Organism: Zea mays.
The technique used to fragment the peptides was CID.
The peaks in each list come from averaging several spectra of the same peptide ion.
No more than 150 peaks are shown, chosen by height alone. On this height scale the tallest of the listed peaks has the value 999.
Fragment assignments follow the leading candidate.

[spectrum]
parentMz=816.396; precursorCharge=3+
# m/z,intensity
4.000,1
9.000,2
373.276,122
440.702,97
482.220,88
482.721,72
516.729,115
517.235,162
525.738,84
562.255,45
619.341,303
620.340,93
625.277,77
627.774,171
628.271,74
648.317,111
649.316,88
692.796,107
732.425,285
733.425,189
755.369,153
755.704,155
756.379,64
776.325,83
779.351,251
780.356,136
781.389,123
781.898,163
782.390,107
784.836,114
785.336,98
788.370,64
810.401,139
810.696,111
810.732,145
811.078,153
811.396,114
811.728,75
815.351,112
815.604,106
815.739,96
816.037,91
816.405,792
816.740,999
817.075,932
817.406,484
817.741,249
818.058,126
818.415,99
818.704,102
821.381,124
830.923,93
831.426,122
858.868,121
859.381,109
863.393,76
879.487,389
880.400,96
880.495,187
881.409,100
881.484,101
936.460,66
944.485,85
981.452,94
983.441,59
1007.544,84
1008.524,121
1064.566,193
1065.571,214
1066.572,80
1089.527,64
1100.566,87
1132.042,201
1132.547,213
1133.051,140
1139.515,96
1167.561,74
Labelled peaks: 373.276 y3; 440.702 b7++; 482.220 b8-H2O++; 482.721 b8-H2O++ isotope; 525.738 b9-H2O++; 619.341 y5; 620.340 y5 isotope; 627.774 b11++; 628.271 b11++ isotope; 648.317 b5; 649.316 b5 isotope; 732.425 y6; 733.425 y6 isotope; 776.325 b14-NH3++; 779.351 b6; 780.356 b6 isotope; 784.836 b14++; 785.336 b14++ isotope; 879.487 y7; 880.400 b7; 880.495 y7 isotope; 881.409 b7 isotope; 881.484 y7 2nd isotope; 981.452 b8; 1007.544 y8; 1064.566 y9; 1065.571 y9 isotope; 1066.572 y9 2nd isotope; 1139.515 b10
Top candidate: HPWNLMTTSADEGQFLN(+0.98)MLIK
Confidence: confident
Theoretical neutral mass: 2446.1661 Da
Backbone bonds with an ion: 12 of 20